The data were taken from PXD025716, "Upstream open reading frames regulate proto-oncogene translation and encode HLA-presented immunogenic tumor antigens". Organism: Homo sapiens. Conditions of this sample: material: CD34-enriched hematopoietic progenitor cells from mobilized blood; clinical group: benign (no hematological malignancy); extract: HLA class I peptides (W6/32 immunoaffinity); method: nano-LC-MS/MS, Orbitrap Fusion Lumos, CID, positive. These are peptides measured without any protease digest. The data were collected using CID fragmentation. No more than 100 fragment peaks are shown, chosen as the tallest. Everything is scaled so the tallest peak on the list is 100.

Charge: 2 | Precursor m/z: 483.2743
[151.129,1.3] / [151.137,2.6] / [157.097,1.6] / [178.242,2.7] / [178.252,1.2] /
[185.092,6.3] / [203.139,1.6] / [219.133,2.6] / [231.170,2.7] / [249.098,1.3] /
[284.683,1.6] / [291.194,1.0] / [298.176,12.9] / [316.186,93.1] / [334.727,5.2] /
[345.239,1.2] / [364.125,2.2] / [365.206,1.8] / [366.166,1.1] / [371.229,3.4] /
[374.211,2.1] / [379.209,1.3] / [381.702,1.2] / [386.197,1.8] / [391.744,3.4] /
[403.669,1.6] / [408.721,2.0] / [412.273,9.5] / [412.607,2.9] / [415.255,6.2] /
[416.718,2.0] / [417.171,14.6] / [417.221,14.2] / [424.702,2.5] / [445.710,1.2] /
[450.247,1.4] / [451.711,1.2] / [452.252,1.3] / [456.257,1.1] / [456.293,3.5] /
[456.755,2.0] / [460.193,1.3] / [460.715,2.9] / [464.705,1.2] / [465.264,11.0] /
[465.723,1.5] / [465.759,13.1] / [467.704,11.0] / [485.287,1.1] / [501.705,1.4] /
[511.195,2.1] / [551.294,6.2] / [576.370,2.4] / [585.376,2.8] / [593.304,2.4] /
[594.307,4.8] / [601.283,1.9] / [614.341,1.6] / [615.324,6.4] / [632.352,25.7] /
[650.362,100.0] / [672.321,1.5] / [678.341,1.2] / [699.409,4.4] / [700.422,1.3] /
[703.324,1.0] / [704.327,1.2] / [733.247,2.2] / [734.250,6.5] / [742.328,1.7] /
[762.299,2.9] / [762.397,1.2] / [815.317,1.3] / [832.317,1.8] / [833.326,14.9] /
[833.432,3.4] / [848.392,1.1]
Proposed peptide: QHIATVPSL
Certainty: 99%
PTMs: none
Error: -0.1 ppm
Bond coverage: 6 of 8
Organism: Homo sapiens
What each peak is:
650.36 → b6
316.19 → y3
632.35 → b6-H2O
298.18 → y3-H2O
185.09 → int(PS)
551.29 → b5
415.26 → y4
219.13 → y2
374.21 → b7(2+)
408.72 → b8-H2O(2+)
365.21 → b7-H2O(2+)
157.10 → int(PS-CO)
450.25 → b4
249.10 → b2-NH3
379.21 → b3
700.42 → y7